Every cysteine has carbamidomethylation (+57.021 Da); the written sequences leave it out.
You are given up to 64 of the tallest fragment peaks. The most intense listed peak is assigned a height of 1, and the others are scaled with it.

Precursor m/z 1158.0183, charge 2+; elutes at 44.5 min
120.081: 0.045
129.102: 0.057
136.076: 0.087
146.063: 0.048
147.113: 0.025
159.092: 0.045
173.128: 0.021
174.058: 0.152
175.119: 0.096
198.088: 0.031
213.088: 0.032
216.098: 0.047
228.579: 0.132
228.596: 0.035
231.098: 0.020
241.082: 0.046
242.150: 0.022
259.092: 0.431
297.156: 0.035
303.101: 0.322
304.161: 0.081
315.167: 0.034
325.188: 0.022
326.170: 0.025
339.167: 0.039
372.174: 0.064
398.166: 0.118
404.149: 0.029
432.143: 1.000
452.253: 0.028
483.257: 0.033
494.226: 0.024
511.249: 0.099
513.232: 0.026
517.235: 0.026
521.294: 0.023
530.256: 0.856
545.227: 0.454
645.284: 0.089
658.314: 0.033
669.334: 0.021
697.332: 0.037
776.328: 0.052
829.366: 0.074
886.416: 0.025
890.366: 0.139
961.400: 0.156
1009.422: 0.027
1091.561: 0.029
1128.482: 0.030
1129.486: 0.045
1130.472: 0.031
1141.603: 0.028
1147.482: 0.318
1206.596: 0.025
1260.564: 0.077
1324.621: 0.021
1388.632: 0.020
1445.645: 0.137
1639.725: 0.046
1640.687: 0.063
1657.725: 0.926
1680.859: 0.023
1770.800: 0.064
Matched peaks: {"y1 +R": 175.119, "y2 +E": 304.161, "y4 +PE": 530.256, "y5 +D": 645.284, "y6 +M": 776.328, "y7 +N": 890.366, "y8 +A": 961.400, "y9 +W": 1147.482, "y10 +I": 1260.564, "y11 +Q": 1388.632, "y12 +G": 1445.645, "y14 +PD": 1657.725, "y14++": 829.366, "y15 +L": 1770.800, "b1 +[Acetyl]-M": 174.058, "b2 +E": 303.101, "b3 +E": 432.143, "b4 +L": 545.227, "b5 +L": 658.314, "y4-NH3": 513.232, "y14-H2O": 1639.725, "y14-NH3": 1640.687, "a1": 146.063, "a3": 404.149, "a4": 517.235, "int. PD": 213.088, "int. EE-CO": 231.098, "int. EE-H2O": 241.082, "int. QI": 242.150, "int. EE": 259.092, "int. LPD": 326.170, "int. EEL": 372.174, "int. PDGQ": 398.166, "int. PDGQI": 511.249, "int. PDGQIW": 697.332, "W immonium": 159.092}
Putative peptide: [Acetyl]-MEELLPDGQIWANMDPEER
Conf.: very strong
Modifications: acetylation on the N-terminus
Mass error: -1.1 ppm
Matched intensity: 86%
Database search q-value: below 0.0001
Protein: Centriolar and ciliogenesis-associated protein HYLS1 (HYLS1, Q96M11)
Neutral mass: 2314.022 Da

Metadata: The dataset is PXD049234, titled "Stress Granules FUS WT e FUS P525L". Biological source: Homo sapiens. The study characterises the protein content of stress granules in a neural human cell model carrying wild-type FUS or the ALS-linked FUS P525L mutant. Stress granules induced by arsenite were immunoprecipitated through GFP-tagged G3BP1, with beads-only controls, in triplicate. Conditions of this sample: material: stress granule immunoprecipitate; genotype: FUS wild type; treatment: anti-GFP pull-down (GFP-G3BP1); stress: sodium arsenite 0.5 mM. Digestion protease: trypsin. Fragmentation: HCD; instrument: Orbitrap Exploris 480.